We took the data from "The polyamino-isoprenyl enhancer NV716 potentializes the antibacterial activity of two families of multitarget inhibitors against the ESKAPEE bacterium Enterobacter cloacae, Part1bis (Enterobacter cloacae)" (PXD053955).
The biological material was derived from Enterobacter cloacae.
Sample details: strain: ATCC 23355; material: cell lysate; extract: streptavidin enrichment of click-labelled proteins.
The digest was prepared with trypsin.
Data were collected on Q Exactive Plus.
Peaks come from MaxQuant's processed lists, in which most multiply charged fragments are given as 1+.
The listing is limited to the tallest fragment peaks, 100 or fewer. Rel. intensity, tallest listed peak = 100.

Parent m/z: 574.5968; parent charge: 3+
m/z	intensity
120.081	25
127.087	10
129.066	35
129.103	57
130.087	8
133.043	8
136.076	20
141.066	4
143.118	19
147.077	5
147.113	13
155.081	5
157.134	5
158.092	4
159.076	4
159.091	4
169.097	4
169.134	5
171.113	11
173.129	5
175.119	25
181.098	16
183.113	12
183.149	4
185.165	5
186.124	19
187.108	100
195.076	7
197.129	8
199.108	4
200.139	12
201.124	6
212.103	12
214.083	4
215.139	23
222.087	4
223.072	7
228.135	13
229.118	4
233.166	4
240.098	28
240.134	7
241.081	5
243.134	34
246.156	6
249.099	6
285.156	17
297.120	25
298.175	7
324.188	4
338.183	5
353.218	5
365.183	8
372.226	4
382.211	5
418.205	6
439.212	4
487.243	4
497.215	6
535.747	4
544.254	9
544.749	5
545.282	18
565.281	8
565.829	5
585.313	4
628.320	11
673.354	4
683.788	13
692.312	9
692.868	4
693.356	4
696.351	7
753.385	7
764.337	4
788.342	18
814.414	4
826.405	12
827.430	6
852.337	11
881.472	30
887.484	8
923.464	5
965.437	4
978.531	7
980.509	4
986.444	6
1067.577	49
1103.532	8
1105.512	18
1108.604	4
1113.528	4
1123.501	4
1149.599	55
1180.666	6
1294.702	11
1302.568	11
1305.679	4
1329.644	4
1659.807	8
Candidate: IEIPGC[+57.0215]SLC[+57.0215]M[+15.9949]GNQAR
Match confidence: 90%
Alternative assignments: none close
Mods: carbamidomethylation on C6, carbamidomethylation on C9 and oxidation on M10 | Elemental formula: C68H116N22O24S3 | Calculated mass: 1720.7695 Da | Share of listed intensity explained: 15% | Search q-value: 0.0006 | Residues whose order the peaks leave open: I1-E2, P4-S7, G11-Q13
Fragment annotation:
175.119 → y1
246.156 → y2
545.282 → y5
692.312 → y6
852.337 → y7
965.437 → y8
683.788 → y12++
243.134 → b2
158.092 → y1-NH3
628.320 → y6-CH4SO
1302.568 → y12-CH4SO
215.139 → a2
133.043 → C(cam) immonium